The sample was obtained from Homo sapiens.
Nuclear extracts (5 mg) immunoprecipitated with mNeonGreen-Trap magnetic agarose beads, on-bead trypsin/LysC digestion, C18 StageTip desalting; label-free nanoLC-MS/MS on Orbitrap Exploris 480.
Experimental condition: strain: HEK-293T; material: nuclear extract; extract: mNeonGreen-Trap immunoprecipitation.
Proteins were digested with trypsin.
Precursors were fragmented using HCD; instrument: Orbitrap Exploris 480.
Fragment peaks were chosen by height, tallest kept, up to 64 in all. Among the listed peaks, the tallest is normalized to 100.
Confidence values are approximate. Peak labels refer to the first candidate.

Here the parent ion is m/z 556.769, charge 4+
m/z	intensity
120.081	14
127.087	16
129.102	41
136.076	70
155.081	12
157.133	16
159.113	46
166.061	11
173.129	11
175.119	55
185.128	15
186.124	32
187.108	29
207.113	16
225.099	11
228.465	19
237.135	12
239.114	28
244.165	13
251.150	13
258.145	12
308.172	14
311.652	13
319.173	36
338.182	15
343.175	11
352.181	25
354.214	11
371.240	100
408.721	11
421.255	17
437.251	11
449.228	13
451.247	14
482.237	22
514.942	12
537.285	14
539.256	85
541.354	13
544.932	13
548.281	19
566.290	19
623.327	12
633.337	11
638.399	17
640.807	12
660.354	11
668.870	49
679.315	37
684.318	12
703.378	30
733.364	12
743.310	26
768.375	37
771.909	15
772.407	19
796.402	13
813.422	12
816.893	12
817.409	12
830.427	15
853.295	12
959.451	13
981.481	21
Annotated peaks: 175.12 [y1+ +R], 830.43 [y8+], 959.45 [y9+ +E], 640.81 [y12++ +PSH], 684.32 [y13++ +S], 768.38 [y15++ +PA], 816.89 [y16++ +P], 544.93 [y16+++], 187.11 [b2+ +SV], 258.15 [b3+ +A], 159.11 [a2+], 120.08 [F immonium], 136.08 [Y immonium]
Ranked matches:
#1 SVAYNGPPASPSHETGAFAHAR (0.90)
Mods: none
Formula: C97H142N30O31
Matched intensity: 25%
From protein: Serine/threonine-protein kinase MARK1 (MARK1, Q9P0L2)
Observed mass: 2223.047 Da
Probably mixed in: IAVHPDYQGM[+15.9949]GYGSR [z=3] - 185.13 [b2+], 319.17 [y3+], 421.26 [b4+], 482.24 [y4+], 539.26 [y5+], 633.34 [b6+], 743.31 [y7+], 796.40 [b7+], 981.48 [b9+]